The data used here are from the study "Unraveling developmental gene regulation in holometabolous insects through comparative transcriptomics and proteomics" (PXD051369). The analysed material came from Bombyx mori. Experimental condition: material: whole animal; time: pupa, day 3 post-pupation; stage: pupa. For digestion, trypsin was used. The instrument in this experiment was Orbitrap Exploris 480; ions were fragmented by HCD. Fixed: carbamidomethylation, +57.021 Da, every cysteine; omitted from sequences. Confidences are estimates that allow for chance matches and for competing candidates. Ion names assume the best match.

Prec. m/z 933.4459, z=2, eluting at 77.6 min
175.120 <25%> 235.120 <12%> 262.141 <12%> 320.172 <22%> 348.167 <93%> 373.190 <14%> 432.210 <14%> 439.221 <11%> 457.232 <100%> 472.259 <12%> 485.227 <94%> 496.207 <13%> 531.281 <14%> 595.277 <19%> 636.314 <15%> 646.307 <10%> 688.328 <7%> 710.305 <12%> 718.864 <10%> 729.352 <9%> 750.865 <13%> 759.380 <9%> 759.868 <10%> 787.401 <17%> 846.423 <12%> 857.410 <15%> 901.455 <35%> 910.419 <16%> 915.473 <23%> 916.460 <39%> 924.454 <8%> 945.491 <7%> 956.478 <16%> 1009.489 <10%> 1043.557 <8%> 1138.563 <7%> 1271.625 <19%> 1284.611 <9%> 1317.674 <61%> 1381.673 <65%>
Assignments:
235.120 internal-HP
262.141 y2
320.172 a3
348.167 b3
373.190 internal-PFQ
432.210 y4-CH4SO
457.232 a4
472.259 internal-PFQV
485.227 b4
496.207 y4
531.281 y5-CH4SO
595.277 y5
636.314 b11²⁺
646.307 y6-CH4SO
710.305 y6
729.352 b6
759.868 y13²⁺
846.423 y8-CH4SO
857.410 b7
901.455 parent-CH4SO²⁺
910.419 y8
945.491 y9-CH4SO
956.478 b8
1009.489 y9
1271.625 b11
1284.611 y11
1317.674 y12-CH4SO
1381.673 y12
Plausible peptides: {"LN[Ammonia-loss]HHPFQVSIDVM[Oxidation]SDK": "70%", "anything else": "30%"}
Measured neutral mass: 1864.877 Da